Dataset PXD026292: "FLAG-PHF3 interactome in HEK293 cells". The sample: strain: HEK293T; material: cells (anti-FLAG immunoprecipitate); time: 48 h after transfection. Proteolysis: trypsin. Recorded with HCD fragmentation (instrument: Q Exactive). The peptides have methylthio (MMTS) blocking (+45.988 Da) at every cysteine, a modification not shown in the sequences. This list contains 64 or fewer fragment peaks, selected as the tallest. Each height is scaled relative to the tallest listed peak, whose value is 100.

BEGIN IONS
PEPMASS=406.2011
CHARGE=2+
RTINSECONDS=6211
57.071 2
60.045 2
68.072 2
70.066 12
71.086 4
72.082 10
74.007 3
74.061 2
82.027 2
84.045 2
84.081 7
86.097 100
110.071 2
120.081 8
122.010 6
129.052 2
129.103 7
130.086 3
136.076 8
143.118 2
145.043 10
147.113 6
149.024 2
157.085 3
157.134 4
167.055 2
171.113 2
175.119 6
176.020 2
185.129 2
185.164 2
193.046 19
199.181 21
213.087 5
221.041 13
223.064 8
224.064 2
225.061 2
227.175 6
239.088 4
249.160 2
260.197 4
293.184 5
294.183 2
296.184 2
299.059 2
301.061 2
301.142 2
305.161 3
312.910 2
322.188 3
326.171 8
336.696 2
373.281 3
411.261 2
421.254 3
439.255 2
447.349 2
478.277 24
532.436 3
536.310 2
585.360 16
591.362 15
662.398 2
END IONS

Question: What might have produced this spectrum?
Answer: CALGVFR
Match probability: 99%

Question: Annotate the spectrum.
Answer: y1 (175.12), y2 (322.19), y3 (421.25), y4 (478.28), y5 (591.36), y5(2+) (296.18), y6 (662.40), b2 (221.04), y2-NH3 (305.16), a1 (122.01), a2 (193.05), int LG-CO (143.12), int AL-CO (157.13), int LG (171.11), int AL (185.13), imm(V) (72.08), imm(L/I) (86.10), imm(F) (120.08)

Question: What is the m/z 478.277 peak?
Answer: m/z 478.277 is labelled y4, which refers to the last 4 residues (GVFR), charge 1+.

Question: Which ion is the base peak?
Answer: m/z 86.097 is labelled imm(L/I), which refers to the immonium ion of leucine or isoleucine.

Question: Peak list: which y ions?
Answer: y1, y2, y3, y4, y5 and y6.

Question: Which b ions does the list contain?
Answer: b2.